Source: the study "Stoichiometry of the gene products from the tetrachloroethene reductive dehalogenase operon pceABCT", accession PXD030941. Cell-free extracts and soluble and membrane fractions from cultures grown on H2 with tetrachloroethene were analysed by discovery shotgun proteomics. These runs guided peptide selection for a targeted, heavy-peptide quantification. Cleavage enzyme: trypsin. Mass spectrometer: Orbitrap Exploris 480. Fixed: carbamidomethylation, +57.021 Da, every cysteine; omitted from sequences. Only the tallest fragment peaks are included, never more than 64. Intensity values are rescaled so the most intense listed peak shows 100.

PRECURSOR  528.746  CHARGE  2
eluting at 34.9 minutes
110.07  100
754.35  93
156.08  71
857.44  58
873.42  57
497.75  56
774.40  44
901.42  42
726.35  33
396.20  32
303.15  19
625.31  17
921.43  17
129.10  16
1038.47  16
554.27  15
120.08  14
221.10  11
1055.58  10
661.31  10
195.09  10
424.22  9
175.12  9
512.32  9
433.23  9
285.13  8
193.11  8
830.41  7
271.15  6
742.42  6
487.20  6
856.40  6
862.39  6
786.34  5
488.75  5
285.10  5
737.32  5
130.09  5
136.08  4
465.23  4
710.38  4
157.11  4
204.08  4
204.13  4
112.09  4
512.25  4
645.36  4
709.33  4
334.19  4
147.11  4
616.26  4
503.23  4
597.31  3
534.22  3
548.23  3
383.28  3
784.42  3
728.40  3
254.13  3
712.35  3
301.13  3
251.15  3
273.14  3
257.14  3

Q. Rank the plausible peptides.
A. RNPGEAEFH, 0.99

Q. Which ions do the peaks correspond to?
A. immonium H at 110.07 | immonium R-NH3 at 112.09 | immonium F at 120.08 | y1 at 156.08 | b2-NH3 at 254.13 | b2 at 271.15 | y2-H2O at 285.13 | y2 at 303.15 | y4 at 503.23 | b5 at 554.27 | a6 at 597.31 | b6 at 625.31 | a7 at 726.35 | b7-NH3 at 737.32 | b7 at 754.35 | y7 at 786.34 | a8 at 873.42 | b8 at 901.42

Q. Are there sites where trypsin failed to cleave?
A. Missed cleavage count: 1; located after R1.

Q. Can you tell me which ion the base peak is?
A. The peak at m/z 110.07 comes from immonium H, that is, the immonium ion of histidine.

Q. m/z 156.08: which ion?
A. The annotation at m/z 156.08 is y1, which stands for the last residue (H), charge 1+.

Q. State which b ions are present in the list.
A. b2, b5, b6, b7 and b8.